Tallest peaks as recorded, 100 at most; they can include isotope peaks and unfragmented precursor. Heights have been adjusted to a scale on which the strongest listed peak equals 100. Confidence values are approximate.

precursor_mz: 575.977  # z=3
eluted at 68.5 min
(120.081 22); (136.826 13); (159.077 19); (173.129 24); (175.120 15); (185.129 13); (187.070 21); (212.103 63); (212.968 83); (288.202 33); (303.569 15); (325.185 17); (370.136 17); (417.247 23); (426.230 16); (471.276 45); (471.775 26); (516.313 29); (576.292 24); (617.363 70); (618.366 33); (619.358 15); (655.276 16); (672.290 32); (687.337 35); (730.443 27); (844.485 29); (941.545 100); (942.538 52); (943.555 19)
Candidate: DANSINGIPNITVEIR
Est. probability: 0.99
Competing matches: none
Modified residues: none | Molecular formula: C73H124N22O26 | Matched intensity: 65% | Backbone bonds with an ion: 10 of 15 | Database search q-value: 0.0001 | From protein: Glycogen debranching enzyme (AGL, A0AAA9SJD1) | Neutral mass: 1724.909 Da | Residues whose order the peaks leave open: D1-A2, N3-G7
Fragment matches:
- a2+, 159.077
- y1+, 175.120
- b2+, 187.070
- internal PN, 212.103
- y2+, 288.202
- internal IPN, 325.185
- b4-H2O+, 370.136
- y3+, 417.247
- y8++, 471.276
- y8++ isotope, 471.775
- y4+, 516.313
- y5+, 617.363
- y5+ isotope, 618.366
- b7-NH3+, 655.276
- b7+, 672.290
- y6+, 730.443
- y7+, 844.485
- y8+, 941.545

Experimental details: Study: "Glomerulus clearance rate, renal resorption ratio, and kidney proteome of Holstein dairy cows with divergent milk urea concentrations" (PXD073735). Organism of origin: Bos taurus. The sample: strain: German Holstein; material: kidney cortex and medulla; medium: total mixed ration, 15% crude protein. The proteins had been digested by trypsin. The experiment used Q Exactive HF as its mass spectrometer.